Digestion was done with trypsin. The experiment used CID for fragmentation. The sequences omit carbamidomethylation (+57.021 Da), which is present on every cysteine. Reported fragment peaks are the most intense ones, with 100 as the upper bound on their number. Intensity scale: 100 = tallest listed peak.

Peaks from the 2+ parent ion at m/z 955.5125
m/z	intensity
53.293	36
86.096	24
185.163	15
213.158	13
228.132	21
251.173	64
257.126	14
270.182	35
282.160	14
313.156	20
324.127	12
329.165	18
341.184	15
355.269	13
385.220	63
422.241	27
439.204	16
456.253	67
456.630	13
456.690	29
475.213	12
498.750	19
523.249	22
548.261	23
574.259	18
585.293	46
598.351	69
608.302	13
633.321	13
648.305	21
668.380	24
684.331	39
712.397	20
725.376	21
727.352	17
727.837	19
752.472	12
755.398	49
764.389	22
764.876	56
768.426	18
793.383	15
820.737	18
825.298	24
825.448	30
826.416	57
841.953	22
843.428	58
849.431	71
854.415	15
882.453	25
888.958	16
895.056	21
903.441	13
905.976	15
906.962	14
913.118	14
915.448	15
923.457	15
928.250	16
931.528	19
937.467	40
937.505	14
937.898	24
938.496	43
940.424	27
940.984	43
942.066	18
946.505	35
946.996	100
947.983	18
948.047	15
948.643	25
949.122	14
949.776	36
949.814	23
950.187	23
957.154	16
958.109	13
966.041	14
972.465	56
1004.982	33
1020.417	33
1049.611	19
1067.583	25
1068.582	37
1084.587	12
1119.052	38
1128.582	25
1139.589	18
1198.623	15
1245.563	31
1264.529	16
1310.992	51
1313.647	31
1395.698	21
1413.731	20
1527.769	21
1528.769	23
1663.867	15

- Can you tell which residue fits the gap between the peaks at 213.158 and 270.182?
  Gap of 57.024 observed, consistent with residue mass 57.021 for glycine (G).

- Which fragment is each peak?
  86.096 imm(L/I) | 185.163 a2 | 213.158 b2 | 270.182 b3 | 385.220 y3 | 456.253 y4 | 585.293 y5 | 598.351 b6 | 712.397 b7 | 755.398 y7 | 764.389 y14 2+ | 826.416 b8-NH3 | 843.428 b8 | 849.431 y16 2+ | 882.453 b17 2+ | 905.976 y17 2+ | 937.467 y9-NH3 | 938.496 b9-H2O | 946.505 parent-H2O 2+ | 946.996 parent-NH3 2+ | 1067.583 y10 | 1084.587 b10 | 1198.623 y11 | 1395.698 y13-H2O | 1413.731 y13 | 1527.769 y14 | 1528.769 y14 isotope

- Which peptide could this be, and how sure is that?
    VIGINTNMIQAGLEAHTK (prob. 99%)

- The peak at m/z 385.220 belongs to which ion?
  The m/z 385.220 peak is y3, meaning the last 3 residues (HTK), charge 1+.

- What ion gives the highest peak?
  The signal at m/z 946.996 is annotated parent-NH3 2+: the whole peptide after loss of ammonia.

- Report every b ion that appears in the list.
  b2, b3, b6, b7, b8, b10 and b17.

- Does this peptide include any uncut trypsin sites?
  None were missed.